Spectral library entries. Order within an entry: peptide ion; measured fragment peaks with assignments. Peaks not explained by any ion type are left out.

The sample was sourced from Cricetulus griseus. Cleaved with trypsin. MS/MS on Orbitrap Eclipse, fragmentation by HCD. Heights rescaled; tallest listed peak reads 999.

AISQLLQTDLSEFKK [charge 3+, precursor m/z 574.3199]
157.133 : 999 [a2]
185.128 : 348 [b2]
199.180 : 67 [int(LL-CO)]
216.097 : 461 [int(SQ)]
227.175 : 46 [int(LL)]
242.151 : 61 [int(QL)]
311.171 : 42 [y5-NH3^2]
329.181 : 346 [int(ISQ)]
422.276 : 62 [y3]
442.265 : 81 [int(ISQL)]
539.280 : 57 [y9-H2O^2]
595.829 : 40 [y10-H2O^2]
604.829 : 80 [y10^2]
638.349 : 149 [y5]
661.368 : 140 [y11^2]
716.890 : 78 [y12-NH3^2]
751.423 : 153 [y6]
759.900 : 44 [y13-H2O^2]
768.917 : 323 [y13^2]
866.465 : 129 [y7]
967.508 : 339 [y8]
1077.554 : 42 [y9-H2O]
1078.539 : 112 [y9-NH3]
1095.561 : 279 [y9]
1208.655 : 234 [y10]
1321.739 : 117 [y11]
Est. probability: 99%

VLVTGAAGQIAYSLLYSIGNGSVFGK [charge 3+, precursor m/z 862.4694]
185.164 : 419 [a2]
204.133 : 230 [y2]
213.160 : 418 [b2]
312.228 : 275 [b3]
351.204 : 421 [y3]
708.364 : 244 [y7]
765.383 : 999 [y8]
797.463 : 257 [b9]
878.467 : 346 [y9]
910.548 : 212 [b10]
965.505 : 379 [y10]
981.569 : 282 [b11]
1128.571 : 831 [y11]
1213.650 : 262 [b13-H2O]
1241.662 : 309 [y12]
Est. probability: 99%

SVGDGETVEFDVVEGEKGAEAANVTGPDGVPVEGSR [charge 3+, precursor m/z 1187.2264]
319.172 : 150 [y3]
506.750 : 80 [y10^2]
527.219 : 164 [b6-H2O]
545.220 : 80 [b6]
628.258 : 123 [b7-H2O]
644.334 : 999 [y6]
646.265 : 94 [b7]
727.326 : 167 [b8-H2O]
745.327 : 114 [b8]
800.422 : 503 [y8]
1012.506 : 486 [y10]
1021.448 : 77 [b10]
1049.012 : 84 [y22^2]
1069.520 : 680 [y11]
1105.023 : 83 [y23-NH3^2]
1113.535 : 88 [y23^2]
1114.037 : 187 [y23^2 isotope]
1163.049 : 101 [y24^2]
1170.570 : 951 [y12]
1181.572 : 82 [prec-NH3^3]
1212.598 : 119 [y25^2]
1269.637 : 195 [y13]
1270.102 : 93 [y26^2]
1343.674 : 122 [y27^2]
1383.690 : 196 [y14]
1399.673 : 116 [y28-NH3^2]
1408.176 : 283 [y28^2]
1408.676 : 877 [y28^2 isotope]
1499.705 : 104 [y30-NH3^2]
1508.730 : 555 [y16-NH3]
1525.751 : 98 [y16]
1782.833 : 90 [y19]
Est. probability: 99%